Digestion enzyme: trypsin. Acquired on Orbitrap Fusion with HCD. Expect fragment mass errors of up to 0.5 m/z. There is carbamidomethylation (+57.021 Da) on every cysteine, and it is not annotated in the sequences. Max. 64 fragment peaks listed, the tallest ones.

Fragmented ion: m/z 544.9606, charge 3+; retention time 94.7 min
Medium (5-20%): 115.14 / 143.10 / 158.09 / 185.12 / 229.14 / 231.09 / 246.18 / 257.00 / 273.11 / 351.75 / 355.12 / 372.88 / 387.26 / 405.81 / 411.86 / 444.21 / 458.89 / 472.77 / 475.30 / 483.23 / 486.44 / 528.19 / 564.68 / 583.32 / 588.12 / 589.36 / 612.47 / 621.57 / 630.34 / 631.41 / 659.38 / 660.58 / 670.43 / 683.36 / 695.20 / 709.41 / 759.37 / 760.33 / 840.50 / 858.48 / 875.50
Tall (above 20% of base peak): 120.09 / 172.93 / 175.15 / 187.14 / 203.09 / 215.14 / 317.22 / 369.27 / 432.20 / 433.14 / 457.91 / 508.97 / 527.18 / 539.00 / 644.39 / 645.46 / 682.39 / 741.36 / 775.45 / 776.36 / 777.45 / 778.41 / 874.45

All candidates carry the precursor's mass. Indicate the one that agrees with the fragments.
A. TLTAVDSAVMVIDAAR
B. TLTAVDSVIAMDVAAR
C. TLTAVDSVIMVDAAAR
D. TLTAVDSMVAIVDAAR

It's A: TLTAVDSAVMVIDAAR. Count the b and y ions that match: 16 for A, 9 for B, 9 for C and 11 for D.

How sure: 0.99
Ions assigned:
644.39 → y6
775.45 → y7
432.20 → y4
187.14 → a2
317.22 → y3
645.46 → y6 isotope
215.14 → b2
776.36 → y7 isotope
369.27 → b4-H2O
433.14 → y4 isotope
741.36 → b8-H2O
175.15 → y1
539.00 → parent-H2O 3+
874.45 → y8
759.37 → b8
387.26 → b4
246.18 → y2
875.50 → y8 isotope
158.09 → y1-NH3
229.14 → y2-NH3
486.44 → b10-H2O 2+ or b5
858.48 → b9
760.33 → b8 isotope
583.32 → b6-H2O